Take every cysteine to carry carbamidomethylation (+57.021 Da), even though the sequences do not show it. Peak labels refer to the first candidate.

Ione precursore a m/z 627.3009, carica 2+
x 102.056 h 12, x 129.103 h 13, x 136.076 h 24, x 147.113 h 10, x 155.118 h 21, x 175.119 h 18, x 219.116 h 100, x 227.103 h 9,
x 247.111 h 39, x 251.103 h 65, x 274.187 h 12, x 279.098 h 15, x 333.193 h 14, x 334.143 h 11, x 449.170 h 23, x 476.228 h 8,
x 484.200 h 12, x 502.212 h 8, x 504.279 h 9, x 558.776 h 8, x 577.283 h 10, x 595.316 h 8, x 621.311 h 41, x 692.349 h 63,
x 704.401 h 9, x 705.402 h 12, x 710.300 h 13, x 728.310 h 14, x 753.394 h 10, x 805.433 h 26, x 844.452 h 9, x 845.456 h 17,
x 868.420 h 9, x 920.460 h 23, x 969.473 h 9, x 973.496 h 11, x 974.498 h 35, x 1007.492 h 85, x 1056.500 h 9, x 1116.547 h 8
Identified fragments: y1+ at 175.119 | y5+ at 621.311 | y6+ at 692.349 | y7+ at 805.433 | y8+ at 920.460 | y9+ at 1007.492 | b2+ at 247.111 | b3+ at 334.143 | b4+ at 449.170 | y3-NH3+ at 476.228 | a2+ at 219.116
Candidate sequences:
  M[Oxidation]VSDIAGAW[Trp->Kynurenin]QR - high, 85%
Theoretical neutral mass: 1252.5870 Da; Mass error: +0.2 ppm; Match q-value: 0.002; Protein match: Alpha-actinin-2 (ACTN2, P35609); Position in protein: 367-377; Observed mass: 1252.587 Da

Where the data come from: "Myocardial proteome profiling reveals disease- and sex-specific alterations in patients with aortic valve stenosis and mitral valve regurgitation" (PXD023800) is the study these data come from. Derived from Homo sapiens. Left ventricular myocardial biopsies from patients with aortic valve stenosis, mitral valve regurgitation and healthy donor hearts were profiled by label-free proteomics to find disease- and sex-specific protein changes. Individual samples were measured on an Orbitrap Fusion, and a pooled reference peptide mix from all groups was measured on a Q Exactive HF-X. Sample conditions: run type: pooled QC; method: Q Exactive HF-X, label-free data-dependent acquisition, unfractionated. For digestion, trypsin was used. Fragmentation type: HCD.